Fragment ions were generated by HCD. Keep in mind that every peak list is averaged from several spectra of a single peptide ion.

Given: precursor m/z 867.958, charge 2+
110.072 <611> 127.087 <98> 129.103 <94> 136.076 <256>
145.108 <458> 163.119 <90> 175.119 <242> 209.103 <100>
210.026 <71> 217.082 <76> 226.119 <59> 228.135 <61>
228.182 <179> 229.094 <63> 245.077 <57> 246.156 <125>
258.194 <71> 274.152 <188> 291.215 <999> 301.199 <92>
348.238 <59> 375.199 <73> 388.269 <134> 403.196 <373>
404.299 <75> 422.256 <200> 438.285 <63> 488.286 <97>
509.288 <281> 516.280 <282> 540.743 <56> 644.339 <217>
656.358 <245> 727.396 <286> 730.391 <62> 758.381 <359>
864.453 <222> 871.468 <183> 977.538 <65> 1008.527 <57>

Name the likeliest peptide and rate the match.
[iTRAQ4plex]-EELQNIHAFSMK[iTRAQ4plex] (very high)

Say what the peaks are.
{"immonium H": 110.072, "whole tag": 145.108, "internal HA": 209.103, "internal NI": 228.135, "a1": 246.156, "b1": 274.152, "y1": 291.215, "a2": 375.199, "b2": 403.196, "y2": 422.256, "a3": 488.286, "y3": 509.288, "b3": 516.280, "b4": 644.339, "y4": 656.358, "y5": 727.396, "a5": 730.391, "b5": 758.381, "y6": 864.453, "b6": 871.468, "y7": 977.538, "b7": 1008.527}

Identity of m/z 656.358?
That peak, m/z 656.358, is y4: the last 4 residues (FSMK), charge 1+.